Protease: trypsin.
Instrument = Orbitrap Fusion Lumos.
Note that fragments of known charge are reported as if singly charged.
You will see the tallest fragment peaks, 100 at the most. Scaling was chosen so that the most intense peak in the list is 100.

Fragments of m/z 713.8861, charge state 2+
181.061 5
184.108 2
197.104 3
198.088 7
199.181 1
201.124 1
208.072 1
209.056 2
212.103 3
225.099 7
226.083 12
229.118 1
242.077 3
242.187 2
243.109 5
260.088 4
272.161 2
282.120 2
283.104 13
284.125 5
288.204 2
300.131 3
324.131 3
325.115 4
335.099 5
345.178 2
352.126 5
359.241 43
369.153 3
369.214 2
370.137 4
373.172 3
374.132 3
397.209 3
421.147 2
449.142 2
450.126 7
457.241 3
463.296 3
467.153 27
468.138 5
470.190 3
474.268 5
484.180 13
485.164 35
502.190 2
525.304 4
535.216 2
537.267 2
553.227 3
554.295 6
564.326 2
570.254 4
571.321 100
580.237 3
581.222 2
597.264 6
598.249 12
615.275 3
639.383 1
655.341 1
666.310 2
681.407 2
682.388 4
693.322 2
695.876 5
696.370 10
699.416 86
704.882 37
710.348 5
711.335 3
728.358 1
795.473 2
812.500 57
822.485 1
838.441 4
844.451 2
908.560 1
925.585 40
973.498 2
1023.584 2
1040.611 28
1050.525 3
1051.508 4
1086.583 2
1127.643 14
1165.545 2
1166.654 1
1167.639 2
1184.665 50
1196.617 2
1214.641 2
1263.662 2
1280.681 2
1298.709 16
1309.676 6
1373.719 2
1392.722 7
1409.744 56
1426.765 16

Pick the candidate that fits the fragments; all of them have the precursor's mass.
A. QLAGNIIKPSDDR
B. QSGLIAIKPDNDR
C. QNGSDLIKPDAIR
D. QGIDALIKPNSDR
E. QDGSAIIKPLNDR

C, i.e. QNGSDLIKPDAIR. Per candidate, the matched b and y ions number 1 for A, 3 for B, 18 for C, 1 for D and 2 for E.

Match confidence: secure
Annotation: 201.124: int DL-CO; 225.099: b2-H2O+; 226.083: b2-NH3+; 229.118: int DL; 242.077: int GSD-H2O; 242.187: int IK; 243.109: b2+; 260.088: int GSD; 282.120: b3-H2O+; 283.104: b3-NH3+; 284.125: int PDA; 288.204: y2+; 300.131: b3+; 359.241: y3+; 369.153: b4-H2O+; 370.137: b4-NH3+; 373.172: int GSDL; 374.132: int NGSD; 397.209: int PDAI; 457.241: y4-NH3+; 463.296: y8++; 474.268: y4+; 484.180: b5-H2O+; 485.164: b5-NH3+; 502.190: b5+; 554.295: y5-NH3+; 564.326: y10++; 571.321: y5+; 597.264: b6-H2O+; 598.249: b6-NH3+; 615.275: b6+; 681.407: y6-H2O+; 682.388: y6-NH3+; 699.416: y6+; 704.882: precursor-H2O++; 710.348: b7-H2O+; 711.335: b7-NH3+; 728.358: b7+; 795.473: y7-NH3+; 812.500: y7+; 838.441: b8-H2O+; 908.560: y8-NH3+; 925.585: y8+; 1023.584: y9-NH3+; 1040.611: y9+; 1050.525: b10-H2O+; 1051.508: b10-NH3+; 1127.643: y10+; 1166.654: y11-H2O+; 1167.639: y11-NH3+; 1184.665: y11+; 1298.709: y12+; 1426.765: precursor+